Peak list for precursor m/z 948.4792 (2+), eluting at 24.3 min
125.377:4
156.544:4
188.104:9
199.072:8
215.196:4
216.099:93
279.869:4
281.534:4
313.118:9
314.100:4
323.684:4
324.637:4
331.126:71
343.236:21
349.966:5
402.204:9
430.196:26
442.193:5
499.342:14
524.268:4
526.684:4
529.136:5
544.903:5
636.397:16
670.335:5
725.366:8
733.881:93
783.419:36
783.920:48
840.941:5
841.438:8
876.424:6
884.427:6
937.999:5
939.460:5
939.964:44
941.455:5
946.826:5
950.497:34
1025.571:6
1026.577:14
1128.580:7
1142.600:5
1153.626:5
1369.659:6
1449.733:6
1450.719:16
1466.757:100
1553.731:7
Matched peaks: 188.10 a2; 199.07 b2-NH3; 216.10 b2; 313.12 b3-H2O; 314.10 b3-NH3; 331.13 b3; 343.24 y3; 402.20 a4; 430.20 b4; 442.19 PESQ internal; 499.34 y4; 636.40 y5; 725.37 y12-NH3^2+; 733.88 y12^2+; 783.42 y13^2+; 783.92 y13^2+ isotope; 840.94 y14^2+; 841.44 y14^2+ isotope; 939.96 prec-NH3^2+; 1025.57 y8; 1153.63 y9; 1449.73 y12-NH3; 1466.76 y12; 1553.73 b13
Best candidate: NTDVPESQQNFHRPVK
P(correct): 99%
Monoisotopic mass: 1894.9286 Da | Cleavages seen: 8 of 15 | Organism: Homo sapiens | Order not shown by the fragments: N1-T2, P5-S7, Q9-F11, P14-K16

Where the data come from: The sample material stems from Homo sapiens. Sample conditions: extract: whole proteome; method: triplex SILAC (light/medium/heavy), basic reversed-phase fractionation, Q Exactive; silac mix: light DMSO, medium lenalidomide 1 uM, heavy lenalidomide 10 uM; fraction: 14. Digestion of the proteins employed trypsin. The technique used to fragment the peptides was HCD.